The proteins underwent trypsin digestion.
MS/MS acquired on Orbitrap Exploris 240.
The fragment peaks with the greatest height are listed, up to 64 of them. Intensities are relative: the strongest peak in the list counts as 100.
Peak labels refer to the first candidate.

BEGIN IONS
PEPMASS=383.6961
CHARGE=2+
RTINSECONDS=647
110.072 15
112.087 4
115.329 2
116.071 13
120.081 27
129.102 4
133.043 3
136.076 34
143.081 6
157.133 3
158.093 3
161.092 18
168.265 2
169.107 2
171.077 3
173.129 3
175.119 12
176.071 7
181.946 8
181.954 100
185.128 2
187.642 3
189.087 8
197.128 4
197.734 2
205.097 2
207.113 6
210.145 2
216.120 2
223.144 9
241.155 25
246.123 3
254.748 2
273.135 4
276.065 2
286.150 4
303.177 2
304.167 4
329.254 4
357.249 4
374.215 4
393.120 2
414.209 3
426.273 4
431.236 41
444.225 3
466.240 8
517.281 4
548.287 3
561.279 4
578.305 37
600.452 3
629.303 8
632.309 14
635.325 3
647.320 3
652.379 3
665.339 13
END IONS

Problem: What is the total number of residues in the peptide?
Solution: Residues: 7.

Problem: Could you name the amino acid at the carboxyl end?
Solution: R (arginine).

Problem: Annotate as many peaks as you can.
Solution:
R-17 immonium: 112.087
F immonium: 120.081
y1-17: 158.093
a2: 161.092
b2-18: 171.077
y1: 175.119
b2: 189.087
y4(2+): 216.120
y2-17: 286.150
y2: 303.177
y3: 374.215
y4-17: 414.209
y4: 431.236
y5-17: 561.279
y5: 578.305
y6-18: 647.320
y6: 665.339

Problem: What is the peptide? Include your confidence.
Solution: TSFGAQR - 0.99

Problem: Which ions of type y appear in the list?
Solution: y1, y2, y3, y4, y5 and y6.

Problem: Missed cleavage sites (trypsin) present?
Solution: No.

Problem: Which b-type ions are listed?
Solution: b2.

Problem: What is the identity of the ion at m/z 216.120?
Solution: m/z 216.120 is y4(2+): the last 4 residues (GAQR), charge 2+.